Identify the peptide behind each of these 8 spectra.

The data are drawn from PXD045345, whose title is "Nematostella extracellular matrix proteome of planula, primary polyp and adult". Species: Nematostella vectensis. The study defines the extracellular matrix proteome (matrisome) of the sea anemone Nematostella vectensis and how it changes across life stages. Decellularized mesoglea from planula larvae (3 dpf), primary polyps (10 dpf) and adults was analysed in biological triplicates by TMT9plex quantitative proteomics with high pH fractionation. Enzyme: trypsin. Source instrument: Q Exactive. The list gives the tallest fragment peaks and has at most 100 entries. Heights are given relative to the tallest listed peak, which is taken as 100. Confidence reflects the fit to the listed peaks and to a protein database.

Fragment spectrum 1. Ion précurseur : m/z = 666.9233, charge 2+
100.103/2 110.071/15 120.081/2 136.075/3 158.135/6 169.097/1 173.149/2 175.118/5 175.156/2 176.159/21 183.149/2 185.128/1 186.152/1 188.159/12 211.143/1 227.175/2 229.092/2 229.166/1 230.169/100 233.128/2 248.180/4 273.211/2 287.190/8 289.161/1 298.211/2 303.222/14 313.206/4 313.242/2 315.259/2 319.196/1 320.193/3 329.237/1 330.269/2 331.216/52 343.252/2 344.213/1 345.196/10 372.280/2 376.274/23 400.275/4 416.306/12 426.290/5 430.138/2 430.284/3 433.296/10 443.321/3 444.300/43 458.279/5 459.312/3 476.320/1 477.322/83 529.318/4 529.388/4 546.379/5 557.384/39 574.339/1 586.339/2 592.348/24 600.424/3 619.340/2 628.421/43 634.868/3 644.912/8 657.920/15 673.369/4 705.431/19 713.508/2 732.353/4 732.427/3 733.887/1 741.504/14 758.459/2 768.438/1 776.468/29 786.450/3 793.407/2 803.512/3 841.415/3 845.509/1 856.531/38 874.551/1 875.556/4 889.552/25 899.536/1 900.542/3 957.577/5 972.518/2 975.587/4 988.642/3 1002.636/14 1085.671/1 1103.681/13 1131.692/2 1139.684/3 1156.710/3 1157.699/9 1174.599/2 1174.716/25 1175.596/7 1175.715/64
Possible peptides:
1. [+229.1629]-TILAIDTK[+229.1629], probability 90%
Source protein: Uncharacterized protein (NEMVEDRAFT_v1g204742, A7S046)
Location: 1361-1368
Taxon: Nematostella vectensis
Marked peaks: 185.13 is internal-LA, 227.18 is internal-IL, 230.17 is whole tag, 298.21 is internal-ILA, 303.22 is a1, 331.22 is b1, 344.21 is y4-H2O++, 376.27 is y1, 416.31 is a2, 426.29 is b2-H2O, 444.30 is b2, 459.31 is y2-H2O, 477.32 is y2, 529.39 is a3, 557.38 is b3, 574.34 is y3-H2O, 592.35 is y3, 600.42 is a4, 628.42 is b4, 657.92 is precursor-H2O++, 705.43 is y4, 713.51 is a5, 741.50 is b5, 758.46 is y5-H2O, 776.47 is y5, 856.53 is b6, 889.55 is y6, 957.58 is b7, 1002.64 is y7

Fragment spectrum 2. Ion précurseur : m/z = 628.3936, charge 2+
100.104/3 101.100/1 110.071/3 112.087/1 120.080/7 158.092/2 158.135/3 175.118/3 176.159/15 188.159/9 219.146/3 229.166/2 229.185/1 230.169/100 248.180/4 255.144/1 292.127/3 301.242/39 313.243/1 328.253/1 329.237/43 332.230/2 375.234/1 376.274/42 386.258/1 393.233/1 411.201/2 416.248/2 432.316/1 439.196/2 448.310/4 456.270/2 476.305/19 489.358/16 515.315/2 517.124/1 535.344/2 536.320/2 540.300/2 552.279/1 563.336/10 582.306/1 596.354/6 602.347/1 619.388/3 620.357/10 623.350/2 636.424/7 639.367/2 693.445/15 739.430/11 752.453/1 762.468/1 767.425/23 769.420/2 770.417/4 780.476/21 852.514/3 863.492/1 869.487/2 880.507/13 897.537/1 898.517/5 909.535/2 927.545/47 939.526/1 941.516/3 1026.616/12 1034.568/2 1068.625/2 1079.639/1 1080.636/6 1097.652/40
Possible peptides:
1. [+229.1629]-VFSGFIK[+229.1629], probability 99%
Source protein: Actin-related protein 2/3 complex subunit (NEMVEDRAFT_v1g236117, A7SZA7)
Location: 171-177
Taxon: Nematostella vectensis
Marked peaks: 120.08 is Imm-F, 230.17 is whole tag, 292.13 is internal-FSG, 301.24 is a1, 329.24 is b1, 376.27 is y1, 439.20 is internal-FSGF, 448.31 is a2, 476.31 is b2, 489.36 is y2, 535.34 is a3, 563.34 is b3, 602.35 is b4-H2O, 619.39 is precursor-H2O++, 620.36 is b4, 636.42 is y3, 693.45 is y4, 739.43 is a5, 762.47 is y5-H2O, 767.43 is b5, 780.48 is y5, 852.51 is a6, 880.51 is b6, 909.54 is y6-H2O, 927.55 is y6

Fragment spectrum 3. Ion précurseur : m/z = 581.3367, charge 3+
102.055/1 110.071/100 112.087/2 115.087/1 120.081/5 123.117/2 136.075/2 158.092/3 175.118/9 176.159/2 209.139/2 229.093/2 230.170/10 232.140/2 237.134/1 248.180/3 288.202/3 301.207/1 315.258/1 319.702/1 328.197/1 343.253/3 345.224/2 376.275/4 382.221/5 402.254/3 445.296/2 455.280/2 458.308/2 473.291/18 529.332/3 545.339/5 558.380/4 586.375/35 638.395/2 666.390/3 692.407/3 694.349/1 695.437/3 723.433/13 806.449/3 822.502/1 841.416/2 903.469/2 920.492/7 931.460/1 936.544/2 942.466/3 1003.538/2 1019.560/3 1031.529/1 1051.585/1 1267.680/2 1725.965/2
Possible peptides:
1. [+229.1629]-ATALHVNNFSLLGR, probability 99%
Source protein: DNA polymerase (NEMVEDRAFT_v1g233970, A7RH52)
Location: 400-413
Taxon: Nematostella vectensis
Marked peaks: 110.07 is Imm-H, 112.09 is Imm-R-NH3, 120.08 is Imm-F, 158.09 is y1-NH3, 175.12 is y1, 209.14 is internal-HV-CO, 229.09 is internal-NN, 230.17 is whole tag, 232.14 is y2, 237.13 is internal-HV, 301.21 is b1, 328.20 is y3-NH3, 345.22 is y3, 402.25 is b2, 445.30 is a3, 455.28 is b3-H2O, 458.31 is y4, 473.29 is b3, 545.34 is y5, 558.38 is a4, 586.38 is b4, 692.41 is y6, 695.44 is a5, 723.43 is b5, 806.45 is y7, 822.50 is b6, 903.47 is y8-NH3, 920.49 is y8, 936.54 is b7, 1019.56 is y9

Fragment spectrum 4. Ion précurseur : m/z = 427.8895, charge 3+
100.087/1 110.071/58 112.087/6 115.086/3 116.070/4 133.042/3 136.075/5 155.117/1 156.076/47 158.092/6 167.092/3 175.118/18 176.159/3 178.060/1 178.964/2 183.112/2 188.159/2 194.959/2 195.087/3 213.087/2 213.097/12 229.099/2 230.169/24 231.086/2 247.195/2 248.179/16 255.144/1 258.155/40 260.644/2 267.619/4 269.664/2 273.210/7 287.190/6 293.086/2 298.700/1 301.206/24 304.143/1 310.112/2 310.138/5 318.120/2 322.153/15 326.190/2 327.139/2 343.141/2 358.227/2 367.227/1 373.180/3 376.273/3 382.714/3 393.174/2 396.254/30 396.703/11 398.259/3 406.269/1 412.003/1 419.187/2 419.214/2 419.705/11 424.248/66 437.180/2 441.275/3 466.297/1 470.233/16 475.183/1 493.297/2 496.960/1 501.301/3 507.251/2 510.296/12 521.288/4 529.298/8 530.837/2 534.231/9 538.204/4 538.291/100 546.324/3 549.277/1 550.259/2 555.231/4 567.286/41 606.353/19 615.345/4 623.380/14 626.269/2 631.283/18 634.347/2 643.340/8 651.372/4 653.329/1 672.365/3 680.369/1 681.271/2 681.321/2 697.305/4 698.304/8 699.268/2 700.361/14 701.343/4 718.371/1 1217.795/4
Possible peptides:
1. [+229.1629]-GHNLPPDM[+15.9949]R, probability 99%
Source protein: EF-hand domain-containing protein (NEMVEDRAFT_v1g245074, A7SG90)
Location: 149-157
Taxon: Nematostella vectensis
Marked peaks: 110.07 is Imm-H, 112.09 is Imm-R-NH3, 158.09 is y1-NH3, 175.12 is y1, 213.09 is internal-PD, 230.17 is whole tag, 258.16 is y2-CH4SO, 260.64 is b3-H2O++, 267.62 is y4++, 287.19 is b1, 304.14 is y2-H2O, 310.14 is internal-PPD, 322.15 is y2, 326.19 is b4++, 373.18 is y3-CH4SO, 396.25 is a2, 424.25 is b2, 437.18 is y3, 470.23 is y4-CH4SO, 510.30 is a3, 534.23 is y4, 538.29 is b3, 567.29 is y5-CH4SO, 623.38 is a4, 631.28 is y5, 634.35 is b4-NH3, 651.37 is b4, 680.37 is y6-CH4SO

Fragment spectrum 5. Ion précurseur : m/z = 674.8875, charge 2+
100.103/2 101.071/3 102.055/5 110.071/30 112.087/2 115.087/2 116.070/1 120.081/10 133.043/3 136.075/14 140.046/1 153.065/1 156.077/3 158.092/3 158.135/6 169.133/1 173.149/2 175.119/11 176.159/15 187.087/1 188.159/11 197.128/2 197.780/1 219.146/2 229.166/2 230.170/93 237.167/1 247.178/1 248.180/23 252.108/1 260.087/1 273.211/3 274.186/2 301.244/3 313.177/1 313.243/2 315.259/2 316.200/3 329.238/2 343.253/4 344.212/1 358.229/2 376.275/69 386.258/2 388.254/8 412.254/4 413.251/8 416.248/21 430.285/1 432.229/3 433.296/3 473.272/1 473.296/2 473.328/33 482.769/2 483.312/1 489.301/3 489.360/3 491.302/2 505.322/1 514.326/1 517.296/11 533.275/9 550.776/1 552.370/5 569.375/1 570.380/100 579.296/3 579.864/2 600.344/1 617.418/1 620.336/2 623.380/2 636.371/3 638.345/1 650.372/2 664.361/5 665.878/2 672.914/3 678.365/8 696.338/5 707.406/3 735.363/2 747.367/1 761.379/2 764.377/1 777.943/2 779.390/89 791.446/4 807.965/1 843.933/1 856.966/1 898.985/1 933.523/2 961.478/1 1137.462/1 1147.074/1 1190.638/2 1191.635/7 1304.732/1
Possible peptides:
1. [+229.1629]-WTFDPPK[+229.1629], probability 90%
Source protein: Ferritin (NEMVEDRAFT_v1g208427, A7S8I5)
Location: 43-49
Taxon: Nematostella vectensis
Marked peaks: 120.08 is Imm-F, 230.17 is whole tag, 376.28 is y1, 388.25 is a1, 416.25 is b1, 473.33 is y2, 489.30 is a2, 517.30 is b2, 552.37 is y3-H2O, 570.38 is y3, 636.37 is a3, 664.36 is b3, 665.88 is precursor-H2O++, 761.38 is b4-H2O, 779.39 is b4, 933.52 is y6

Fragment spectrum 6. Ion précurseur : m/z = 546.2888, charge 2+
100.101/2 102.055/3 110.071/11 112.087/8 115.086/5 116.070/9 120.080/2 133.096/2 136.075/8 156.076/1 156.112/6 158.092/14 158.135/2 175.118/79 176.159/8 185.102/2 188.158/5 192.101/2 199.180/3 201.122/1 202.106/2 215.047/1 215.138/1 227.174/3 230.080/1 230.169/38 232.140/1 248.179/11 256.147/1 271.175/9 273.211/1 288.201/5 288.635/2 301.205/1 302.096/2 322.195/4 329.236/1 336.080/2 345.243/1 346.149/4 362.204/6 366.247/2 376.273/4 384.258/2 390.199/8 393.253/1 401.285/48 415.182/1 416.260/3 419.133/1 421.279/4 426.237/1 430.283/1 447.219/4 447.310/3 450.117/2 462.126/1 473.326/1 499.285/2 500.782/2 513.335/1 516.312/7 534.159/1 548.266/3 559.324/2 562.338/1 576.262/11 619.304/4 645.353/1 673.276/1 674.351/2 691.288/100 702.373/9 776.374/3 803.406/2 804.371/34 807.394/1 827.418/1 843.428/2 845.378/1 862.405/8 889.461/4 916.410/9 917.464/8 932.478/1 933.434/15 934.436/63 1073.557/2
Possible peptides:
1. [+229.1629]-C[+57.0215]GEDLLR, probability 99%
Source protein: SAM domain-containing protein (NEMVEDRAFT_v1g79910, A7RFP8)
Location: 35-41
Taxon: Nematostella vectensis
Marked peaks: 102.06 is Imm-E, 112.09 is Imm-R-NH3, 158.09 is y1-NH3, 175.12 is y1, 199.18 is internal-LL-CO, 227.17 is internal-LL, 230.17 is whole tag, 271.18 is y2-NH3, 288.20 is y2, 302.10 is internal-GED, 362.20 is a1, 384.26 is y3-NH3, 390.20 is b1, 401.29 is y3, 415.18 is internal-GEDL, 447.22 is b2, 499.29 is y4-NH3, 516.31 is y4, 548.27 is a3, 576.26 is b3, 645.35 is y5, 673.28 is b4-H2O, 691.29 is b4, 702.37 is y6, 776.37 is a5, 804.37 is b5, 889.46 is a6, 917.46 is b6

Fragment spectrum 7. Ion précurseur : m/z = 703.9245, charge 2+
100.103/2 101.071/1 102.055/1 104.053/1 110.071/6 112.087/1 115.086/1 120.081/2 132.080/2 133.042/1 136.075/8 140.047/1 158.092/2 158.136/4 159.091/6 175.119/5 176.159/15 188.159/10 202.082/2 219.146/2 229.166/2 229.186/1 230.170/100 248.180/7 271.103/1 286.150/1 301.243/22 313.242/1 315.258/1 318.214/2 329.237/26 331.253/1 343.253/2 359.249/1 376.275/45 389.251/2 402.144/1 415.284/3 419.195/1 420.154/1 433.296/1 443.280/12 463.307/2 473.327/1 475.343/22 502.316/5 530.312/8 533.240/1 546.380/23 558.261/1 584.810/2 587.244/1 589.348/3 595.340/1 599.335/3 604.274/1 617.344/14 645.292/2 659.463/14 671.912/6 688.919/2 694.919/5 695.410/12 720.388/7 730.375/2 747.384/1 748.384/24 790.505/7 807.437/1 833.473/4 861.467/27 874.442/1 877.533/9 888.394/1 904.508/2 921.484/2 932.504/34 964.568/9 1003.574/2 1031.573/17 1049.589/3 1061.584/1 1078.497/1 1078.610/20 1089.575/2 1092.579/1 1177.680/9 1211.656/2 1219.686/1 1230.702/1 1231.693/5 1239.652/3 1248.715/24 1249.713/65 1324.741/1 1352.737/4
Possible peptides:
1. [+229.1629]-VNSSMLAVK[+229.1629], probability 99%
Source protein: Pyroglutamyl-peptidase I (NEMVEDRAFT_v1g212899, A7SIQ9)
Location: 21-29
Taxon: Nematostella vectensis
Marked peaks: 104.05 is Imm-M, 202.08 is internal-NS, 230.17 is whole tag, 301.24 is a1, 329.24 is b1, 359.25 is y1-NH3, 376.28 is y1, 415.28 is a2, 419.20 is internal-SSML, 420.15 is internal-NSSM, 443.28 is b2, 475.34 is y2, 502.32 is a3, 530.31 is b3, 546.38 is y3, 589.35 is a4, 599.34 is b4-H2O, 617.34 is b4, 659.46 is y4, 694.92 is precursor-H2O++, 695.41 is precursor-NH3++, 720.39 is a5, 730.38 is b5-H2O, 748.38 is b5, 790.51 is y5, 833.47 is a6, 861.47 is b6, 877.53 is y6, 904.51 is a7, 932.50 is b7, 964.57 is y7, 1003.57 is a8, 1031.57 is b8, 1061.58 is y8-NH3, 1078.61 is y8

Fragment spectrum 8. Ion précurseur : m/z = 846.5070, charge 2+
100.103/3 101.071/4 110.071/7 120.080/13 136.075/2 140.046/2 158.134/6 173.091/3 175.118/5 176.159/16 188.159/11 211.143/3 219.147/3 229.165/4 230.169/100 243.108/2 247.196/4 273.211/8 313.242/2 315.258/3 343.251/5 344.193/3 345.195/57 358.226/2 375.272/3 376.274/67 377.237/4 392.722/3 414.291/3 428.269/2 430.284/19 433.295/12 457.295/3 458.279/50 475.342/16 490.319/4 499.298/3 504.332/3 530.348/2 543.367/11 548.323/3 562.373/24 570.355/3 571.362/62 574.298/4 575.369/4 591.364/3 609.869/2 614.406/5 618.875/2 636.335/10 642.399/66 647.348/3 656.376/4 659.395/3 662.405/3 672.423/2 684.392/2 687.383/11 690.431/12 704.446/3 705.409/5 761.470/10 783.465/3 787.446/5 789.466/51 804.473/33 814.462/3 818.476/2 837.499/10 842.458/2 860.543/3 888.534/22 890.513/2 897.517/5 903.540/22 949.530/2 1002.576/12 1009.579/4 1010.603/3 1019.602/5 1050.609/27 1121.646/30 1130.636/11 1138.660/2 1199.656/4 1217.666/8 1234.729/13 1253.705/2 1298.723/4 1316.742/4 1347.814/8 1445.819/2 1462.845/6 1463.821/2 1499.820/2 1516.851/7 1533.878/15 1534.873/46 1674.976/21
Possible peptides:
1. [+229.1629]-DLLAFVNQSVK[+229.1629], probability 99%
Source protein: DH domain-containing protein (NEMVEDRAFT_v1g128857, A7SRI8)
Location: 194-204
Taxon: Nematostella vectensis
Marked peaks: 101.07 is Imm-Q, 120.08 is Imm-F, 230.17 is whole tag, 243.11 is internal-NQ, 345.20 is b1, 376.27 is y1, 430.28 is a2, 458.28 is b2, 475.34 is y2, 543.37 is a3, 562.37 is y3, 571.36 is b3, 614.41 is a4, 642.40 is b4, 672.42 is y4-H2O, 690.43 is y4, 761.47 is a5, 787.45 is y5-NH3, 789.47 is b5, 804.47 is y5, 837.50 is precursor-H2O++, 860.54 is a6, 888.53 is b6, 903.54 is y6, 1002.58 is b7, 1050.61 is y7, 1121.65 is y8, 1130.64 is b8, 1199.66 is b9-H2O, 1217.67 is b9, 1234.73 is y9, 1298.72 is b10-H2O, 1316.74 is b10, 1347.81 is y10